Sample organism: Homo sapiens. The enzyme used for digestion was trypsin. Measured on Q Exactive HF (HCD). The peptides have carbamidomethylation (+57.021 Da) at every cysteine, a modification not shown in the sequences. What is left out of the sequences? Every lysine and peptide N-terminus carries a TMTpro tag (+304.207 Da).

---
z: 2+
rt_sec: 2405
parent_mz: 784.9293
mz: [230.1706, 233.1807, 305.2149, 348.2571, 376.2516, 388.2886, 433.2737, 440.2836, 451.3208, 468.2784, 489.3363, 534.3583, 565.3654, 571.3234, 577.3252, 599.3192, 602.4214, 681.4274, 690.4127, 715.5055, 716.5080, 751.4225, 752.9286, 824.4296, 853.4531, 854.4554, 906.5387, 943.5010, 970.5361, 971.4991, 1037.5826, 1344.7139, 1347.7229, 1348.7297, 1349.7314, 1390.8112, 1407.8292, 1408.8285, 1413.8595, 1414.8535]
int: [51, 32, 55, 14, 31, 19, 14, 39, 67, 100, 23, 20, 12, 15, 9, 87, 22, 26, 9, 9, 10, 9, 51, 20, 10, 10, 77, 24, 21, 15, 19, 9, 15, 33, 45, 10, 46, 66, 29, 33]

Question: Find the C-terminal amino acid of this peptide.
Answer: Residue: lysine (K).

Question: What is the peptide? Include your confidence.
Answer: YMPQFM[Oxidation]K
Estimated probability: 98%

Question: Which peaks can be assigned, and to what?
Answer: 305.21 [whole tag]; 440.28 [a1]; 451.32 [y1]; 468.28 [b1]; 534.36 [y2-CH4SO]; 571.32 [a2]; 599.32 [b2]; 681.43 [y3-CH4SO]; 752.93 [p-CH4SO^2]; 824.43 [b4]; 906.54 [y5-CH4SO]; 943.50 [a5]; 970.54 [y5]; 971.50 [b5]; 1037.58 [y6-CH4SO]

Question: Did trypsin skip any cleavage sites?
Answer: It has none.

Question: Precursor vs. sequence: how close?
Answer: The m/z calculates to 784.9267, so the error is +3.3 ppm.

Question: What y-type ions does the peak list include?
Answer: y1 and y5.

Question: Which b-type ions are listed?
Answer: b1, b2, b4 and b5.